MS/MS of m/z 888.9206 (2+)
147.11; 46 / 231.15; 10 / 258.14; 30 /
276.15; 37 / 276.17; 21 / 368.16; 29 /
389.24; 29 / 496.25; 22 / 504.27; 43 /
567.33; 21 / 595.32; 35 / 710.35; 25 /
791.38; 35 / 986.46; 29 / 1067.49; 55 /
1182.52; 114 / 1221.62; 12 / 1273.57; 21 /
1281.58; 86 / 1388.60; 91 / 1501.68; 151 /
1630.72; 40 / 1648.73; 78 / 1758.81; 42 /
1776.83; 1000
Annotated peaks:
m/z 147.11: y1 +K
m/z 276.15: y2 +E
m/z 389.24: y3 +L
m/z 504.27: y4 +D
m/z 791.38: y7 +SAE
m/z 1067.49: y9 +FE
m/z 1182.52: y10 +D
m/z 1281.58: y11 +V
m/z 1648.73: y14 +FGY
m/z 276.17: b2 +KF
m/z 496.25: b4 +GY
m/z 595.32: b5 +V
m/z 710.35: b6 +D
m/z 986.46: b8 +FE
m/z 1273.57: b11 +SAE
m/z 1388.60: b12 +D
m/z 1501.68: b13 +L
m/z 1630.72: b14 +E
m/z 258.14: y2-H2O
m/z 567.33: a5
m/z 1776.83: p
m/z 368.16: internal-FGY
Best hit: KFGYVDFESAEDLEK, 99%
PTMs: none
Elemental formula: C81H117N17O28
Calculated mass: 1775.8254 Da
Precursor mass error: +0.7 ppm
Intensity explained: 97%
Backbone bonds with an ion: 10 of 14
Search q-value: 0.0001
Neutral mass: 1775.827 Da

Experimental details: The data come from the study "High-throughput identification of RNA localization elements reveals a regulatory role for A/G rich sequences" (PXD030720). Derived from Mus musculus. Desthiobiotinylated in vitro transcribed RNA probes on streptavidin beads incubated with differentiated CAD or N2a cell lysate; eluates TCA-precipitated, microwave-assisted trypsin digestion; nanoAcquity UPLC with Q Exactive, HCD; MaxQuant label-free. Experimental condition: material: RNA pull-down eluate from differentiated neuronal cell lysate; extract: desthiobiotinylated RNA affinity purification. Proteolysis was carried out with trypsin. Data were collected on Q Exactive HF. Peaks come from MaxQuant's processed lists, in which most multiply charged fragments are given as 1+.